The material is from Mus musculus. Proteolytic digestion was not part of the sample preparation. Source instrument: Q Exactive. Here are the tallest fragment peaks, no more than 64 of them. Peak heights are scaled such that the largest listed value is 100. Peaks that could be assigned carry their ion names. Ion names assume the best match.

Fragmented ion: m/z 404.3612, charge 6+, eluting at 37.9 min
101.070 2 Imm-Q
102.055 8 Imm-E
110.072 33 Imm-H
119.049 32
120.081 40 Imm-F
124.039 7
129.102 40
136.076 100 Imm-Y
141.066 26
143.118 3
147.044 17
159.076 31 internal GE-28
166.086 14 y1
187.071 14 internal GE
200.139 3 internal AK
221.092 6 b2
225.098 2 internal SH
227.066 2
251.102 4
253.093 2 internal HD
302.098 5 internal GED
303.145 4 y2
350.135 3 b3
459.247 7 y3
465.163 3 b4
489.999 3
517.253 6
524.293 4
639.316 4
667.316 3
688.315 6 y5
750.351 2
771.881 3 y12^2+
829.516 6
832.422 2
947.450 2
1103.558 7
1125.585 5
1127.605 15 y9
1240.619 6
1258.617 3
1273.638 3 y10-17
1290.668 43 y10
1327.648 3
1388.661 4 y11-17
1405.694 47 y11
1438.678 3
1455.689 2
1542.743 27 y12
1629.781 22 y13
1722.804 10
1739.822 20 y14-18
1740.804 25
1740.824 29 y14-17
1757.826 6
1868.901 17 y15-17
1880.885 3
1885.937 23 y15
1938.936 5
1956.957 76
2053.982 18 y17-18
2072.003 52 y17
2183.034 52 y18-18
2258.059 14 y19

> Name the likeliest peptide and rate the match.
YGEDAKQSHDYGRIINDRHF
ID confidence: very strong, 99%
Not ruled out: none

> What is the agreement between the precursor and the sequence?
The error is -0.9 ppm, given a calculated m/z of 404.3616.

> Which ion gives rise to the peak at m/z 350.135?
m/z 350.135 is due to b3, that is, the first 3 residues (YGE), charge 1+.

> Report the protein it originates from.
Aldehyde dehydrogenase, dimeric NADP-preferring (Aldh3a1, P47739), residues 272 to 291.